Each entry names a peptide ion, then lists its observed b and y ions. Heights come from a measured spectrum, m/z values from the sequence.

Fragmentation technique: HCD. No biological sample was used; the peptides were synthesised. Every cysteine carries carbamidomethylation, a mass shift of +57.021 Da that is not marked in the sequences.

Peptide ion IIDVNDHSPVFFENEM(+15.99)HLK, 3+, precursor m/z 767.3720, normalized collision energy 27
(147.113;33) [y1]
(227.175;179) [b2]
(260.197;33) [y2]
(342.202;143) [b3]
(394.192;31) [y6²⁺]
(397.256;37) [y3]
(441.271;8) [b4]
(458.713;14) [y7²⁺]
(496.246;10) [b9²⁺]
(532.247;113) [y8²⁺]
(544.291;46) [y4]
(545.780;40) [b10²⁺]
(605.782;117) [y9²⁺]
(619.314;16) [b11²⁺]
(673.334;32) [y5]
(703.842;16) [y11²⁺]
(747.358;15) [y12²⁺]
(787.377;137) [y6]
(807.400;43) [b7]
(815.888;91) [y13²⁺]
(873.401;48) [y14²⁺]
(894.432;78) [b8]
(916.419;182) [y7]
(930.423;151) [y15²⁺]
(979.957;117) [y16²⁺]
(1020.960;51) [b17²⁺]
(1037.470;999) [y17²⁺]
(1063.488;188) [y8]
(1077.502;29) [b18²⁺]
(1090.553;191) [b10]
(1094.012;201) [y18²⁺]
(1210.556;118) [y9]
(1237.621;109) [b11]
(1384.690;31) [b12]
(1406.677;107) [y11]
(1493.709;29) [y12]

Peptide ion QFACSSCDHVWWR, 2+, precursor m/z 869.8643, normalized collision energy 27
(175.119;360) [y1]
(276.134;263) [b2]
(347.171;327) [b3]
(361.198;451) [y2]
(547.278;999) [y3]
(616.767;119) [y9²⁺]
(646.346;266) [y4]
(696.782;293) [y10²⁺]
(732.301;424) [y11²⁺]
(783.405;562) [y5]
(898.432;156) [y6]
(1058.463;214) [y7]
(1093.383;92) [b9]
(1145.495;328) [y8]
(1192.451;147) [b10]
(1232.527;451) [y9]
(1392.557;400) [y10]
(1463.594;407) [y11]

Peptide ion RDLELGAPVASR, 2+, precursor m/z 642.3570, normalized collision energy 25
(175.119;999) [y1]
(272.135;591) [b2]
(514.262;687) [b4]
(657.368;217) [y7]
(755.405;812) [b7]
(770.452;749) [y8]
(951.526;627) [b9]
(1012.579;691) [y10]
(1109.595;544) [b11]
(1127.605;313) [y11]

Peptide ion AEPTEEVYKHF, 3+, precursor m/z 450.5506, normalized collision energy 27
(166.086;77) [y1]
(201.087;287) [b2]
(297.655;3) [y4²⁺]
(303.145;135) [y2]
(347.190;11) [y5²⁺]
(411.711;14) [y6²⁺]
(431.240;30) [y3]
(476.232;30) [y7²⁺]
(526.756;148) [y8²⁺]
(575.282;999) [y9²⁺]
(594.303;63) [y4]
(693.372;36) [y5]
(822.414;42) [y6]
(951.457;75) [y7]
(1052.505;61) [y8]

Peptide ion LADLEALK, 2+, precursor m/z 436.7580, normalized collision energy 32
(147.113;223) [y1]
(185.128;401) [b2]
(260.197;296) [y2]
(300.155;206) [b3]
(331.234;356) [y3]
(413.239;12) [b4]
(460.277;195) [y4]
(542.282;71) [b5]
(573.361;345) [y5]
(613.319;71) [b6]
(688.388;996) [y6]
(759.425;999) [y7]

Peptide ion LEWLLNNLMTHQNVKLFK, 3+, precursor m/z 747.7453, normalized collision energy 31
(147.113;157) [y1]
(243.134;459) [b2]
(294.181;158) [y2]
(407.265;118) [y3]
(429.213;419) [b3]
(535.360;98) [y4]
(542.297;111) [b4]
(557.822;39) [y9²⁺]
(623.342;92) [y10²⁺]
(679.884;75) [y11²⁺]
(736.906;89) [y12²⁺]
(747.382;214) [b12²⁺]
(793.927;535) [y13²⁺]
(850.469;999) [y14²⁺]
(876.530;100) [y7]
(907.011;513) [y15²⁺]
(1000.051;546) [y16²⁺]
(1013.589;119) [y8]
(1064.572;91) [y17²⁺]
(1114.637;129) [y9]
(1245.677;97) [y10]

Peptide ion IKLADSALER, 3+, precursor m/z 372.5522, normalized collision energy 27
(175.119;292) [y1]
(209.126;85) [y3²⁺]
(242.186;48) [b2]
(244.645;19) [y4²⁺]
(271.171;9) [b5²⁺]
(288.161;5) [y5²⁺]
(304.162;488) [y2]
(314.687;18) [b6²⁺]
(350.205;6) [b7²⁺]
(355.270;15) [b3]
(417.246;999) [y3]
(426.307;26) [b4]
(437.735;5) [y8²⁺]
(488.283;232) [y4]
(501.783;120) [y9²⁺]
(541.334;42) [b5]
(575.315;115) [y5]
(628.366;86) [b6]
(690.342;54) [y6]
(699.404;58) [b7]
(761.379;69) [y7]
(874.463;35) [y8]

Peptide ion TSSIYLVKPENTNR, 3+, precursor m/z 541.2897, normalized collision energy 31
(175.119;62) [y1]
(189.087;294) [b2]
(276.119;65) [b3]
(365.678;124) [y6²⁺]
(389.203;29) [b4]
(429.725;254) [y7²⁺]
(479.259;155) [y8²⁺]
(504.252;45) [y4]
(535.801;284) [y9²⁺]
(552.266;17) [b5]
(617.333;999) [y10²⁺]
(633.295;28) [y5]
(665.350;20) [b6]
(673.875;140) [y11²⁺]
(717.391;545) [y12²⁺]
(730.348;660) [y6]
(760.907;157) [y13²⁺]
(858.443;195) [y7]
(957.511;99) [y8]
(1070.595;37) [y9]

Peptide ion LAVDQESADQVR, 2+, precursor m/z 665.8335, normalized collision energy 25
(175.119;169) [y1]
(185.128;732) [b2]
(274.187;141) [y2]
(284.197;260) [b3]
(399.224;245) [b4]
(402.246;153) [y3]
(466.725;135) [y8²⁺]
(517.273;279) [y4]
(524.239;113) [y9²⁺]
(527.282;139) [b5]
(573.773;691) [y10²⁺]
(588.310;297) [y5]
(609.291;167) [y11²⁺]
(656.325;234) [b6]
(675.342;966) [y6]
(743.357;42) [b7]
(804.385;682) [y7]
(814.394;44) [b8]
(929.421;40) [b9]
(932.443;415) [y8]
(1047.470;999) [y9]
(1057.480;36) [b10]
(1146.539;290) [y10]
(1156.548;52) [b11]
(1217.576;57) [y11]

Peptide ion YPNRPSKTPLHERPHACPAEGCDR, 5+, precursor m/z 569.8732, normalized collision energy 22
(175.119;79) [y1]
(254.103;154) [y4²⁺]
(261.123;48) [b2]
(290.146;43) [y2]
(318.624;51) [y5²⁺]
(402.669;827) [y7²⁺]
(450.177;78) [y3]
(472.751;66) [b8²⁺]
(482.684;68) [y8²⁺]
(507.198;785) [y4]
(518.203;50) [y9²⁺]
(564.576;206) [y14³⁺]
(604.320;290) [b15³⁺]
(627.999;176) [b16³⁺]
(628.320;168) [b5]
(636.241;982) [y5]
(681.343;999) [b17³⁺]
(707.278;127) [y6]
(737.373;395) [b19³⁺]
(780.387;69) [b20³⁺]
(804.331;382) [y7]

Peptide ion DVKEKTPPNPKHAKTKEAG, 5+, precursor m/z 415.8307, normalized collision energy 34
(147.076;133) [y2]
(215.103;94) [b2]
(317.182;43) [y6²⁺]
(343.198;35) [b3]
(351.195;126) [b6²⁺]
(352.701;57) [y7²⁺]
(356.205;158) [y10³⁺]
(399.721;70) [b7²⁺]
(404.214;97) [y4]
(412.231;98) [b11³⁺]
(421.230;317) [y8²⁺]
(426.570;248) [y12³⁺]
(448.248;43) [b8²⁺]
(458.921;999) [y13³⁺]
(472.240;169) [b4]
(485.277;53) [y9²⁺]
(505.262;168) [y5]
(505.269;168) [b9²⁺]
(533.804;463) [y10²⁺]
(535.302;71) [y15³⁺]
(590.825;97) [y11²⁺]
(600.335;99) [b5]
(621.015;41) [y17³⁺]
(633.357;78) [y6]
(639.352;511) [y12²⁺]
(687.878;150) [y13²⁺]
(701.383;39) [b6]
(704.394;127) [y7]
(841.453;145) [y8]
(1066.600;44) [y10]

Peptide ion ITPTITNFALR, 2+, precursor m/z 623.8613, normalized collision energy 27
(175.119;14) [y1]
(215.139;76) [b2]
(288.203;6) [y2]
(312.192;14) [b3]
(359.240;13) [y3]
(361.203;1) [y6²⁺]
(413.239;12) [b4]
(417.745;4) [y7²⁺]
(468.269;4) [y8²⁺]
(506.309;16) [y4]
(516.795;999) [y9²⁺]
(526.324;4) [b5]
(567.319;55) [y10²⁺]
(620.352;32) [y5]
(627.371;1) [b6]
(721.399;118) [y6]
(834.483;91) [y7]
(935.531;56) [y8]
(1032.584;173) [y9]
(1133.631;4) [y10]